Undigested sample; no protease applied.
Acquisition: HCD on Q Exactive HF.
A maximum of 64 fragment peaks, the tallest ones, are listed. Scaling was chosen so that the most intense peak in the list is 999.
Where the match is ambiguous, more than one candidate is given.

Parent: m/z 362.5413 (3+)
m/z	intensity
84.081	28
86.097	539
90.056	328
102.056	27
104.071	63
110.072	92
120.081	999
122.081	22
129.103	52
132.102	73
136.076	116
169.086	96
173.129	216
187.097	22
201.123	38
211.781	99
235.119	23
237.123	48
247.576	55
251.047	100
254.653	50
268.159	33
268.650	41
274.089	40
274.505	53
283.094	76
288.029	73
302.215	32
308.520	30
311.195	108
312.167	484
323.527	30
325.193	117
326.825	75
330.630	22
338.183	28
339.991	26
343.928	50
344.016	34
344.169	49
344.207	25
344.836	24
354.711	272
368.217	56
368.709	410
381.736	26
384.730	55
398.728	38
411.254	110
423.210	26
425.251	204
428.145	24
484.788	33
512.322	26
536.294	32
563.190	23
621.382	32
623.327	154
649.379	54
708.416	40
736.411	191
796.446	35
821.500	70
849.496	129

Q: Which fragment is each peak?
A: 90.056 y1, 237.123 y2, 201.123 b2, 338.183 b3, 623.327 b5, 312.167 b5^2+, 736.411 b6, 368.709 b6^2+, 849.496 b7, 425.251 b7^2+, 173.129 a2, 708.416 a6, 821.500 a7, 423.210 int(HER), 512.322 int(ERIL), 536.294 int(LHER), 86.097 L/I immonium, 102.056 E immonium, 110.072 H immonium, 120.081 F immonium

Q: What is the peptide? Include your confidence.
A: SLHERILFA (very strong, 99%)